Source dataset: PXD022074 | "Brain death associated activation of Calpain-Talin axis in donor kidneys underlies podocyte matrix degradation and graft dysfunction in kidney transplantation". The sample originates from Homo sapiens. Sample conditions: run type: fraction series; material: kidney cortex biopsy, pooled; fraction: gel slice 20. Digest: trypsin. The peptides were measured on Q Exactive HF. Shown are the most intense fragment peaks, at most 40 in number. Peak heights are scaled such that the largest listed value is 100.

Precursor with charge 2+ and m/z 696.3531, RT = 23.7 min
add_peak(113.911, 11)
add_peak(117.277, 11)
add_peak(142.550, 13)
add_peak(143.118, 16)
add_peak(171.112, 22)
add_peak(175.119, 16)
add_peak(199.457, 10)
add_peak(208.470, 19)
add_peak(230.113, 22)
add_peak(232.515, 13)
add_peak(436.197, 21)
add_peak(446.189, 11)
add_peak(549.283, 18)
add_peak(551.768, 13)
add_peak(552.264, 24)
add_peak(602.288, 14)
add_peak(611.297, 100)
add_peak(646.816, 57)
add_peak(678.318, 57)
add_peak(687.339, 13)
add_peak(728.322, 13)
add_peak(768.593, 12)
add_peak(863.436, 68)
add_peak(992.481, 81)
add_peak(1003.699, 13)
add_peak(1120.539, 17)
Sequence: VATQEGKEITC[Carbamidomethyl]R
ID confidence: confident, 99%
Modifications: carbamidomethylation on C11
Explained intensity: 82%
Cleavages seen: 9 of 11
Protein: Gamma-glutamylcyclotransferase (GGCT, O75223)
Position in protein: 112-123
Measured neutral mass: 1390.692 Da
Order not shown by the fragments: G6-K7, T10-C11
Peaks accounted for: a2 = 143.118; b2 = 171.112; y1 = 175.119; internal TQ = 230.113; y3 = 436.197; y4 = 549.283; y9-H2O++ = 551.768; y9-NH3++ = 552.264; y10-H2O++ = 602.288; y10++ = 611.297; y11++ = 646.816; y5 = 678.318; precursor-H2O++ = 687.339; y7 = 863.436; y8 = 992.481; y9 = 1120.539